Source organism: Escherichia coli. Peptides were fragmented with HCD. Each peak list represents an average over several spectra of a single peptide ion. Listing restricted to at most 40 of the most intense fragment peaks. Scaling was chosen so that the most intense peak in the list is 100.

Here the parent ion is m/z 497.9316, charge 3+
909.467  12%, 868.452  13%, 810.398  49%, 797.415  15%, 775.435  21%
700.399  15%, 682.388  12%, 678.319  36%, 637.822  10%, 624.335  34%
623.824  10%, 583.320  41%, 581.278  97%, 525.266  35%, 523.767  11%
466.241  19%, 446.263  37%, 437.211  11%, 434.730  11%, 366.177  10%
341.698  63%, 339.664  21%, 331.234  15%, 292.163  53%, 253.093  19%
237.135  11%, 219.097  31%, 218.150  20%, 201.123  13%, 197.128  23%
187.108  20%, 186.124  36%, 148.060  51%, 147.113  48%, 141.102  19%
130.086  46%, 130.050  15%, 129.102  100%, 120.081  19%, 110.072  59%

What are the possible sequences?
- Q(pyro)LGKDVADVHDIAK: 0.99

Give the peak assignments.
imm H = 110.072 | y1-H2O = 129.102 | y1-NH3 = 130.086 | y1 = 147.113 | int GK = 186.124 | a2 = 197.128 | y2-NH3 = 201.123 | y2 = 218.150 | int VH = 237.135 | int HD = 253.093 | y5++ = 292.163 | y3 = 331.234 | y6++ = 341.698 | int HDI = 366.177 | y8++ = 434.730 | int HDIA = 437.211 | y4 = 446.263 | b10++ = 523.767 | b5 = 525.266 | b11++ = 581.278 | y5 = 583.320 | b6 = 624.335 | b12++ = 637.822 | y6 = 682.388 | y7 = 797.415 | b8 = 810.398 | y8 = 868.452 | b9 = 909.467

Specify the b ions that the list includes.
b5, b6, b8, b9, b10, b11 and b12.

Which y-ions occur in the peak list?
y1, y2, y3, y4, y5, y6, y7 and y8.

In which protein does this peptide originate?
Flavodoxin 1 (fldA, P61949), residues 25 to 38.